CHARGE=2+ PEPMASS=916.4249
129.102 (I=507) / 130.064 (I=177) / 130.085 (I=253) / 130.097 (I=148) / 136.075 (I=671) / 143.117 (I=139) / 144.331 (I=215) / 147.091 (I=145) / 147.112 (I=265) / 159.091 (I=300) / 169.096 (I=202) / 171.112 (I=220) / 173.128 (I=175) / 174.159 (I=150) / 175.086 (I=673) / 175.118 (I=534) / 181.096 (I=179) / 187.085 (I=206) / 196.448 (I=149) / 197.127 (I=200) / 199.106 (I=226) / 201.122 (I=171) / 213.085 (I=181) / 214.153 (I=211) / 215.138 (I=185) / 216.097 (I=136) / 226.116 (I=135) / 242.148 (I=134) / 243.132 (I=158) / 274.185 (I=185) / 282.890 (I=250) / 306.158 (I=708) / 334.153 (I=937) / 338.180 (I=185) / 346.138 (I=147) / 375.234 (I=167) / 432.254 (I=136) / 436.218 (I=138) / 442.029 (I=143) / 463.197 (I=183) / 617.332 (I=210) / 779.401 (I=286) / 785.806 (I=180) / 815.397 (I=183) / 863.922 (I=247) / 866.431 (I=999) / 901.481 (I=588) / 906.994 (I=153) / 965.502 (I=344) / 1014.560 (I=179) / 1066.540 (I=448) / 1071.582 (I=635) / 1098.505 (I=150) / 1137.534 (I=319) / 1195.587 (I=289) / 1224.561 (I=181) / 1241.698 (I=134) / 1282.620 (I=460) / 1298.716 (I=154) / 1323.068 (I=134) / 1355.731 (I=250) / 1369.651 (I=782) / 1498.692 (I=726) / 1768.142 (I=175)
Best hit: FWESSETVSQFETVR - firm
Molecular formula: C82H118N20O28
Bond coverage: 11 of 14
Organism: Sparus aurata
Neutral mass: 1830.835 Da
Order not shown by the fragments: F1-W2, Q10-E12
Peak labels: 175.118 (y1), 274.185 (y2), 375.234 (y3), 779.401 (y6), 866.431 (y7), 965.502 (y8), 1066.540 (y9), 1195.587 (y10), 1282.620 (y11), 1369.651 (y12), 1498.692 (y13), 334.153 (b2), 463.197 (b3), 306.158 (a2), 159.091 (Imm-W)

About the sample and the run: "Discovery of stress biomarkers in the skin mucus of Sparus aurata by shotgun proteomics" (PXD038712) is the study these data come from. The origin of the sample is Sparus aurata. Recorded for this sample: material: skin mucus; treatment: hypoxia. Protein digestion was performed with trypsin. Source instrument: Q Exactive.